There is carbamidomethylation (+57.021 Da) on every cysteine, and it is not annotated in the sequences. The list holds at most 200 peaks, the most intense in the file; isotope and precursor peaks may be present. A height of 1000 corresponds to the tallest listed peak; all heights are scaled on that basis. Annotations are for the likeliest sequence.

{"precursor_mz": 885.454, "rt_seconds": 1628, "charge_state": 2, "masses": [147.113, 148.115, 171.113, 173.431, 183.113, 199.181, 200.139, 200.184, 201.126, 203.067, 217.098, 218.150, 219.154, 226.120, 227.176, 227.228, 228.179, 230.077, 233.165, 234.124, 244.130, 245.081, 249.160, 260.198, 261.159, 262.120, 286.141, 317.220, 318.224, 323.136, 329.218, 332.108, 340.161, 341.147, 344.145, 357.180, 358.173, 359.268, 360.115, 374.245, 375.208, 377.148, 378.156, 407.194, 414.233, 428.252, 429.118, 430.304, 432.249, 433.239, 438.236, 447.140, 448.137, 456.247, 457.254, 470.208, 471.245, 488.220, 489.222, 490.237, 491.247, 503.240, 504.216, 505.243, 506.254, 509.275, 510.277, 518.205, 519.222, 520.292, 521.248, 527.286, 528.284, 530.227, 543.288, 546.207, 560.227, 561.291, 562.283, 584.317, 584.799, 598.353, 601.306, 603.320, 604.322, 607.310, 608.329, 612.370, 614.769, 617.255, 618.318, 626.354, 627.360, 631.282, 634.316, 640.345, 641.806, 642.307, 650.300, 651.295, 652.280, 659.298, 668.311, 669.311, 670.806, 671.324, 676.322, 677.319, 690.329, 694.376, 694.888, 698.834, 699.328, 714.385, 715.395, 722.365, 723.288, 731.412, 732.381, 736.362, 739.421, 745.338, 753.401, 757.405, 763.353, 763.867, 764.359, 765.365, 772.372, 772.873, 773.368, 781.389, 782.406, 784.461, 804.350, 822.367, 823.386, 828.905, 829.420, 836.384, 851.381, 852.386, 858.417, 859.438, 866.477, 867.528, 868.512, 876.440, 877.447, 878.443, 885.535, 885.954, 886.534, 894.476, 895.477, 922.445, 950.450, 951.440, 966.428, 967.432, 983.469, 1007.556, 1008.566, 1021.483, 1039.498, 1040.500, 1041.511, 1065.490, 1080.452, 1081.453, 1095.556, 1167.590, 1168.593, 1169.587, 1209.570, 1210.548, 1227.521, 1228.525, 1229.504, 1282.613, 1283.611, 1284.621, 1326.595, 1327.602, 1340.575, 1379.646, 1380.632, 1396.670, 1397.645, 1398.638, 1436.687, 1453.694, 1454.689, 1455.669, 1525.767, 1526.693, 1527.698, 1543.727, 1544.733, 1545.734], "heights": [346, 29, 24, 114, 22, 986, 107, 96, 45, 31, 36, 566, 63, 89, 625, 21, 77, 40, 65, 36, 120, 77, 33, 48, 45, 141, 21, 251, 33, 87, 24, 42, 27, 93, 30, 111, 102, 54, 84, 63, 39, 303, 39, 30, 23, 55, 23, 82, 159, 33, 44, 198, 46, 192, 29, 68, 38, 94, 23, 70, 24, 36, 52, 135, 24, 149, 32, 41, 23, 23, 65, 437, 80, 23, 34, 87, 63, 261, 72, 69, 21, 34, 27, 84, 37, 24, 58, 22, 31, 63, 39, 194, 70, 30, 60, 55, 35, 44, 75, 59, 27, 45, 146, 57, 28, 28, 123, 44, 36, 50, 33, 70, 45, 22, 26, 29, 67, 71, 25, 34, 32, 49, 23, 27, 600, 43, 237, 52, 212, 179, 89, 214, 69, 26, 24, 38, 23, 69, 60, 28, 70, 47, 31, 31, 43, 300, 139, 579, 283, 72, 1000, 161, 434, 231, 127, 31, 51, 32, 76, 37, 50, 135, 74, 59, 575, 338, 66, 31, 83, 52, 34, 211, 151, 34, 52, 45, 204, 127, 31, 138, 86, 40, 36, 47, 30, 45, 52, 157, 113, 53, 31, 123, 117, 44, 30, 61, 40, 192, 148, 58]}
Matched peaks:
y1 +K 147.113
y2 +A 218.150
y3 +V 317.220
y4 +D 432.249
y5 +E 561.291
y6 +D 676.322
y7 +S 763.353
y8 +I 876.440
y9 +Y 1039.498
y10 +K 1167.590
y11 +D 1282.613
y11(2+) 641.806
y12 +N 1396.670
y12(2+) 698.834
y13 +F 1543.727
y13(2+) 772.372
y14(2+) +I 828.905
b2 +II 227.176
b3 +F 374.245
b5 +ND 603.320
b6 +K 731.412
b7 +Y 894.476
b8 +I 1007.556
b12 1453.694
y2-H2O 200.139
y2-NH3 201.126
y4-H2O 414.233
y5-H2O 543.288
y6-NH3 659.298
y7-H2O 745.338
y8-H2O 858.417
y9-H2O 1021.483
y12-NH3 1379.646
y12-NH3(2+) 690.329
y13-NH3 1526.693
y13-NH3(2+) 763.867
b6-NH3 714.385
b12-NH3 1436.687
a2 199.181
a7 866.477
int. VA 171.113
int. SD 203.067
int. ND 230.077
int. IF-CO 233.165
int. FN-CO 234.124
int. DK 244.130
int. IF 261.159
int. FN 262.120
int. DVA 286.141
int. SDE 332.108
int. EDV 344.145
int. NDK 358.173
int. FND 377.148
int. DKY 407.194
int. SDED 447.140
int. FNDK 505.243
y1 M+1 148.115
a2 M+1 200.184
y2 M+1 219.154
b2 M+1 228.179
y3 M+1 318.224
b5 M+1 604.322
y11(2+) M+1 642.307
y7 M+1 764.359
y7 M+2 765.365
y13(2+) M+1 772.873
y13(2+) M+2 773.368
y8 M+1 877.447
y8 M+2 878.443
b7 M+1 895.477
b8 M+1 1008.566
y9 M+1 1040.500
y9 M+2 1041.511
y10 M+1 1168.593
y10 M+2 1169.587
y11 M+1 1283.611
y11 M+2 1284.621
b12 M+1 1454.689
y13-NH3 M+1 1527.698
y13 M+1 1544.733
y13 M+2 1545.734
Assignment: IIFNDKYISDEDVAK [99%]
PTMs: none
Monoisotopic mass: 1768.8883 Da
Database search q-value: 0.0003
Taxon: Fusobacterium nucleatum

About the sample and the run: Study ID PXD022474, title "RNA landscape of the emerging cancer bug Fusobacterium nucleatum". The biological source of the sample is Fusobacterium nucleatum subsp. nucleatum ATCC 23726. The sample: strain: ATCC 23726. Enzymatic digestion was performed using trypsin. Mass spectrometer Orbitrap Fusion, fragmentation HCD.